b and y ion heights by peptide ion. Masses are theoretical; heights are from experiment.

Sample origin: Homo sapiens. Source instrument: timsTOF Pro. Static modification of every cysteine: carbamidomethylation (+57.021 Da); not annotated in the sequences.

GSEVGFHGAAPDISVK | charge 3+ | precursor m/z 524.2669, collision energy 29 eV
    333.213 (444) y3
    446.297 (746) y4
    497.769 (697) y10²⁺
    599.814 (635) y12²⁺
    649.349 (579) y13²⁺
    658.377 (993) y6
    713.870 (721) y14²⁺
    729.414 (358) y7
    800.451 (154) y8
    857.473 (999) y9
    994.532 (432) y10

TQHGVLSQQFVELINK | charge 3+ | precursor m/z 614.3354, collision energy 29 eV
    261.156 (702) y2
    358.221 (490) y6²⁺
    362.193 (920) b7²⁺
    367.172 (475) b3
    374.240 (49) y3
    424.194 (415) b4
    426.222 (668) b8²⁺
    431.755 (406) y7²⁺
    487.324 (618) y4
    523.262 (643) b5
    616.366 (999) y5
    636.346 (583) b6
    677.841 (455) b12²⁺
    715.435 (905) y6
    723.378 (396) b7
    851.437 (425) b8
    862.503 (539) y7
    979.496 (292) b9
    990.562 (326) y8

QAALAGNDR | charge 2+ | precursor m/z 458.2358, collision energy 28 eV
    290.146 (715) y2
    461.210 (722) y4
    532.247 (784) y5
    645.331 (907) y6
    716.369 (999) y7
    741.353 (515) b8
    787.406 (453) y8

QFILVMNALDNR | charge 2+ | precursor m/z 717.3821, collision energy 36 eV
    276.134 (392) b2
    389.218 (204) b3
    404.189 (172) y3
    502.302 (412) b4
    517.273 (220) y4
    588.310 (372) y5
    702.353 (360) y6
    732.411 (296) b6
    833.393 (999) y7
    932.462 (340) y8
    1045.546 (320) y9
    1158.630 (300) y10